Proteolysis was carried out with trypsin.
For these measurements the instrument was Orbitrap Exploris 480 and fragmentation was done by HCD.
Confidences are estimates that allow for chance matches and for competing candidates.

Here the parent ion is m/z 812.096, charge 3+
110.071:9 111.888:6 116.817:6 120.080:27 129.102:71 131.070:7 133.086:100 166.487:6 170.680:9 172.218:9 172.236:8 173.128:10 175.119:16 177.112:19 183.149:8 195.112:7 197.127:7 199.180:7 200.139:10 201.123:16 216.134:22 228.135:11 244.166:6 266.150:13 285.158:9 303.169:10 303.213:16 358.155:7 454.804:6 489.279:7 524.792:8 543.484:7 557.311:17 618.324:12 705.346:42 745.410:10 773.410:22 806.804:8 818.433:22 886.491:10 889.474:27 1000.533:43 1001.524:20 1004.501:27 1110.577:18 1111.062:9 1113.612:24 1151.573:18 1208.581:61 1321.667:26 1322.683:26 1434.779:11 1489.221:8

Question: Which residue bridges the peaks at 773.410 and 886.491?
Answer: Here the gap is 113.081, a match for leucine or isoleucine (L/I) with its residue mass of 113.084.

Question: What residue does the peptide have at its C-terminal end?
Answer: Lysine (K)

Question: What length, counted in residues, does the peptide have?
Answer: 22 residues.

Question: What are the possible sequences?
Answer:
1. SKSLEDIINILGFDALSEADRK (prob. 0.99)

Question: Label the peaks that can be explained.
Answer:
| m/z | ion |
|---|---|
| 303.213 | y2 |
| 489.279 | y4 |
| 618.324 | y5 |
| 705.346 | y6 |
| 818.433 | y7 |
| 889.474 | y8 |
| 1004.501 | y9 |
| 1151.573 | y10 |
| 1208.581 | y11 |
| 1321.667 | y12 |
| 1434.779 | y13 |
| 216.134 | b2 |
| 303.169 | b3 |
| 773.410 | b7 |
| 886.491 | b8 |
| 1000.533 | b9 |
| 1113.612 | b10 |
| 557.311 | b10²⁺ |
| 129.102 | y1-H2O |
| 1001.524 | y18-NH3²⁺ |
| 285.158 | b3-H2O |
| 745.410 | a7 |
| 173.128 | int. SL-CO |
| 200.139 | int. IN-CO |
| 201.123 | int. SL |
| 228.135 | int. IN |
| 120.080 | imm(F) |

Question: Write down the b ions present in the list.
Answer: b2, b3, b7, b8, b9 and b10.

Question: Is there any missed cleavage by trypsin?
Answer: Total missed: 2 (after K2 and R21).

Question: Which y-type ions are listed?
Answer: y2, y4, y5, y6, y7, y8, y9, y10, y11, y12 and y13.